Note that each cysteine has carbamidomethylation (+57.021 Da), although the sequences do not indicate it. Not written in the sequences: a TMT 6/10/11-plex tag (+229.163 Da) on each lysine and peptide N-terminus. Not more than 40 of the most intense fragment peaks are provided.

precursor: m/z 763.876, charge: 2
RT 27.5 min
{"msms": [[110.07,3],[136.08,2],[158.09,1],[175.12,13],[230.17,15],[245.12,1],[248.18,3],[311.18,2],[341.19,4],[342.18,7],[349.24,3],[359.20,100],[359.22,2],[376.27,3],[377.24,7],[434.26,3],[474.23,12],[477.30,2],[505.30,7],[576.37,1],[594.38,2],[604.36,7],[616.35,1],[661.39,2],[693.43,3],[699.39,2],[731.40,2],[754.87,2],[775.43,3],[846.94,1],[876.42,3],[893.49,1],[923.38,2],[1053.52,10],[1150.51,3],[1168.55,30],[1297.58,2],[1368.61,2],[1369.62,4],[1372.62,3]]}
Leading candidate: FGAVGNYDDPSR - 99%
Mods: only the fixed ones
Chemical formula: C64[13C]4H100N17[15N]O22
Calculated mass: 1525.7364 Da
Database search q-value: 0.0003
Measured neutral mass: 1525.737 Da
Fragment ions: 136.08 [Y immonium]; 158.09 [y(1)-NH3]; 175.12 [y(1)]; 230.17 [tag ion]; 245.12 [y(2)-NH3]; 341.19 [y(3)-H2O]; 342.18 [y(3)-NH3]; 349.24 [a(1)]; 359.20 [y(3)]; 377.24 [b(1)]; 434.26 [b(2)]; 474.23 [y(4)]; 477.30 [a(3)]; 505.30 [b(3)]; 576.37 [a(4)]; 604.36 [b(4)]; 661.39 [b(5)]; 754.87 [p-H2O 2+]; 775.43 [b(6)]; 923.38 [y(8)]; 1053.52 [b(8)]; 1150.51 [y(11)]; 1168.55 [b(9)]

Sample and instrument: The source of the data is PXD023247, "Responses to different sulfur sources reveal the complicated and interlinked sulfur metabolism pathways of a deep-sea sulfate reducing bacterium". The sample was taken from Oceanidesulfovibrio marinus. Digestion enzyme: trypsin. Fragmentation was carried out by HCD, with Q Exactive Plus as the instrument.